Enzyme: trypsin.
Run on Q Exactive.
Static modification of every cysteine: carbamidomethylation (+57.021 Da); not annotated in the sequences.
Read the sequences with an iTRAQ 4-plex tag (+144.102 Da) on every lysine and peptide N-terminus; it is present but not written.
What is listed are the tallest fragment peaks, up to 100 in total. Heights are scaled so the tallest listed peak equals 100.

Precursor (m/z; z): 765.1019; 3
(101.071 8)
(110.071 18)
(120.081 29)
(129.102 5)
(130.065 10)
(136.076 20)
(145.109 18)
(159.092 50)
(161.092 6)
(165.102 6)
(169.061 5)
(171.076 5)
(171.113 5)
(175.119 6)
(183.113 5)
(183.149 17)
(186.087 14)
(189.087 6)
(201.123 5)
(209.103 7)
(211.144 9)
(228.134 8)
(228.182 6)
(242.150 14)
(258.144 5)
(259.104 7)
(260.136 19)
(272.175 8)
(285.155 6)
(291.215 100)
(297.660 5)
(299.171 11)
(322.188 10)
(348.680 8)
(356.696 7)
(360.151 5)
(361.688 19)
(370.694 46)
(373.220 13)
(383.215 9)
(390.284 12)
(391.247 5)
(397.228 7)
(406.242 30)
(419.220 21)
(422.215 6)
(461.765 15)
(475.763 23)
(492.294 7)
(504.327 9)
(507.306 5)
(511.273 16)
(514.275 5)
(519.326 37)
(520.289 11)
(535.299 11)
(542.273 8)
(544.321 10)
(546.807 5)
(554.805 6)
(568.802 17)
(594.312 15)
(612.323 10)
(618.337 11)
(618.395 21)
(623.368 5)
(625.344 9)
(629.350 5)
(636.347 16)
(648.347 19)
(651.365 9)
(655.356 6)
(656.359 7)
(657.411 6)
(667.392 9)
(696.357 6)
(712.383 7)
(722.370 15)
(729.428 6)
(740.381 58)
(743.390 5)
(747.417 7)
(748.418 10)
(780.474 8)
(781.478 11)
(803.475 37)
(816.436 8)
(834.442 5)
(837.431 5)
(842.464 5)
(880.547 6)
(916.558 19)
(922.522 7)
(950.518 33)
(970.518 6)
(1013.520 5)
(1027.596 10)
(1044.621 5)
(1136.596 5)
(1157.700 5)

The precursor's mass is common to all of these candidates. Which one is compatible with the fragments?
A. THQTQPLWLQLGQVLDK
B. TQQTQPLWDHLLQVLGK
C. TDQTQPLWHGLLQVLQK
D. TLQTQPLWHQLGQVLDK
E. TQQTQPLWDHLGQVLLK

Best fit: A

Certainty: 0.99
Explained peaks:
101.071 → Imm-Q
110.071 → Imm-H
145.109 → intact tag
159.092 → Imm-W
171.113 → internal LG
183.149 → internal PL-CO
186.087 → internal GQ
211.144 → internal PL
228.134 → internal QV
242.150 → internal LQ
285.155 → internal GQV
291.215 → y1
297.660 → b4-H2O^2
299.171 → internal QLG
361.688 → b5-H2O^2
370.694 → b5^2
383.215 → b2
406.242 → y2
419.220 → b6^2
475.763 → b7^2
511.273 → b3
519.326 → y3
568.802 → b8^2
594.312 → b4-H2O
612.323 → b4
618.395 → y4
625.344 → b9^2
712.383 → a5
722.370 → b5-H2O
729.428 → y5-NH3
740.381 → b5
803.475 → y6
837.431 → b6
916.558 → y7
922.522 → a7
950.518 → b7
1027.596 → y8-NH3
1044.621 → y8
1136.596 → b8
1157.700 → y9